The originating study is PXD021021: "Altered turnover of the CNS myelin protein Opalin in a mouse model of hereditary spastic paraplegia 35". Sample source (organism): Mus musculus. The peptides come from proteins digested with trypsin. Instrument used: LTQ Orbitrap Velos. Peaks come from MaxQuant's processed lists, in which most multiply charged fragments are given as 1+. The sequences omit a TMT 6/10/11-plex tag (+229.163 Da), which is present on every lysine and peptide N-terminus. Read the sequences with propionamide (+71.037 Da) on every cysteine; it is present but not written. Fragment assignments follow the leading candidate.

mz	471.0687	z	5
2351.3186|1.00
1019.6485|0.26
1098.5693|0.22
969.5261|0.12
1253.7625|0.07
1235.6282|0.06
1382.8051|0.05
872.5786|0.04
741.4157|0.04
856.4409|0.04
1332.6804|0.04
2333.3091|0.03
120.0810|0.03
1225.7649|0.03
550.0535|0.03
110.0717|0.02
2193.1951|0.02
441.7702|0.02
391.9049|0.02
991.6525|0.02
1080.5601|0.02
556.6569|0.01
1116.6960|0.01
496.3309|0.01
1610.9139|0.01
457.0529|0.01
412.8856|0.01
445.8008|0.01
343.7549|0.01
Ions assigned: 2351.3186 precursor+, 1019.6485 b4+, 1098.5693 y10+, 969.5261 y9+, 1253.7625 b6+, 1235.6282 y11+, 1382.8051 b7+, 872.5786 b3+, 741.4157 y7+, 856.4409 y8+, 1332.6804 y12+, 120.0810 imm F, 1225.7649 a6+, 110.0717 imm H, 991.6525 a4+, 1080.5601 y10-H2O+, 1116.6960 b5+, 1610.9139 b9+, 343.7549 b2++
Proposed peptide: KVWFPHELDGQGARPR
ID confidence: confident, 99%
Could also be: n/a
Mass error: +0.3 ppm
Bond coverage: 8 of 15
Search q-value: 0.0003
Protein's organism: Mus musculus
Neutral mass: 2350.307 Da